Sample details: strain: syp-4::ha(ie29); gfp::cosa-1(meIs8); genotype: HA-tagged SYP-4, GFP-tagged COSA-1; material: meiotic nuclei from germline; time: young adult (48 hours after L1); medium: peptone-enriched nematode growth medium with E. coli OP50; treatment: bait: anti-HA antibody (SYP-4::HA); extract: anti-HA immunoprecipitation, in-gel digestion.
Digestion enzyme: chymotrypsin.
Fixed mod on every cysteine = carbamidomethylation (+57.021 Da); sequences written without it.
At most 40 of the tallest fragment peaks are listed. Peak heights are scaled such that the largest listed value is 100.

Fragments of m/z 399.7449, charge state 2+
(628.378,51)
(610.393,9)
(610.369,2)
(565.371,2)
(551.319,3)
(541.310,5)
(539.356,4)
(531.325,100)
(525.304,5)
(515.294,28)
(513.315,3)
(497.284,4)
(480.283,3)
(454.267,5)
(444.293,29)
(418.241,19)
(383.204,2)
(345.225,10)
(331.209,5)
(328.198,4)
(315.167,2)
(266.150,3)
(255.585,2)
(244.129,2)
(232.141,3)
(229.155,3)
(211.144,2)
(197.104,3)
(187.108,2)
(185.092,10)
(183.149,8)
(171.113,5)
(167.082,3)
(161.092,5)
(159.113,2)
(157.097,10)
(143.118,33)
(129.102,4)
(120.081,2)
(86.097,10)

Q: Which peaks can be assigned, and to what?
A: y3 +GRL = 345.23, y4 +V = 444.29, y5 +S = 531.33, y6 +P = 628.38, b2 +GL = 171.11, b5 +PSV = 454.27, y3-NH3 = 328.20, y5-H2O = 513.32, y6-H2O = 610.37, a2 = 143.12, int(VG-CO) = 129.10, int(VG) = 157.10, int(SV-CO) = 159.11, int(PS-H2O) = 167.08, int(LP-CO) = 183.15, int(PS) = 185.09, int(SV) = 187.11, int(LP) = 211.14, int(SVG) = 244.13, int(PSVGR) = 497.28, imm. L/I = 86.10

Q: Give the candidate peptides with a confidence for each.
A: GLPSVGRL, firm

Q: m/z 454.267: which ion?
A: The signal at m/z 454.267 corresponds to b5, namely the first 5 residues (GLPSV), charge 1+.

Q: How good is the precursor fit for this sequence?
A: By calculation the m/z is 399.7452, which means an error of -0.9 ppm.

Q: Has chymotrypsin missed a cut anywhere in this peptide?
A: None were missed.

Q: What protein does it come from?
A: Propionyl-CoA carboxylase alpha chain, mitochondrial (pcca-1, Q19842), residues 396 to 403.